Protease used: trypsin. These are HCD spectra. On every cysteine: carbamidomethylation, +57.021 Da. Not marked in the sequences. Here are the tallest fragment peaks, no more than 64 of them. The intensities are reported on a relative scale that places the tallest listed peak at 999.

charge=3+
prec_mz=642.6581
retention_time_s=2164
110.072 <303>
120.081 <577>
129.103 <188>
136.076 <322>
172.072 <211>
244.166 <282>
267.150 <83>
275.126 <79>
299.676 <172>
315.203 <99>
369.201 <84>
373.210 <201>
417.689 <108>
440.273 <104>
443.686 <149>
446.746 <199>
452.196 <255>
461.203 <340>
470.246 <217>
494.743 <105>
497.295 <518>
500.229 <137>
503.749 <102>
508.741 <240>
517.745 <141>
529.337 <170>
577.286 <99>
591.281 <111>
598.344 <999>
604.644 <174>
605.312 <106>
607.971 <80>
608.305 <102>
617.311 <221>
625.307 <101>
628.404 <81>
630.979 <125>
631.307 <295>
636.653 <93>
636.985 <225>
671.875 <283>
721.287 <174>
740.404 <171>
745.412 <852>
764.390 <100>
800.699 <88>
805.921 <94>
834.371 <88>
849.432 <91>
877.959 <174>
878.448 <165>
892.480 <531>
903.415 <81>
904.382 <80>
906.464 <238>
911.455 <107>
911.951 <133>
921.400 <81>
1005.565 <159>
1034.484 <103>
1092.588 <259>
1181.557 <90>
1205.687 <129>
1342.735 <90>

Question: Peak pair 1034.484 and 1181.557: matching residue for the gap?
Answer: The difference is 147.073, which corresponds to phenylalanine (F), residue mass 147.068.

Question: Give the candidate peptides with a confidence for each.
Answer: NGGSMHHLSLFFTGHRK
Confidence: very high

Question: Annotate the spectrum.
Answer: 110.072: H immonium, 120.081: F immonium, 129.103: y1-H2O+, 172.072: b2+, 275.126: HH internal, 299.676: y5++, 373.210: y6++, 417.689: b8++, 440.273: y3+, 446.746: y7++, 452.196: b9-H2O++, 461.203: b9++, 497.295: y4+, 508.741: b10-H2O++, 517.745: b10++, 591.281: b11++, 598.344: y5+, 604.644: y16+++, 636.653: precursor-H2O+++, 636.985: precursor-NH3+++, 671.875: y11++, 721.287: b7+, 740.404: y12++, 745.412: y6+, 805.921: y13++, 834.371: b8+, 849.432: y14++, 877.959: y15++, 892.480: y7+, 904.382: b9-NH3+, 906.464: y16++, 921.400: b9+, 1005.565: y8+, 1034.484: b10+, 1092.588: y9+, 1181.557: b11+, 1205.687: y10+, 1342.735: y11+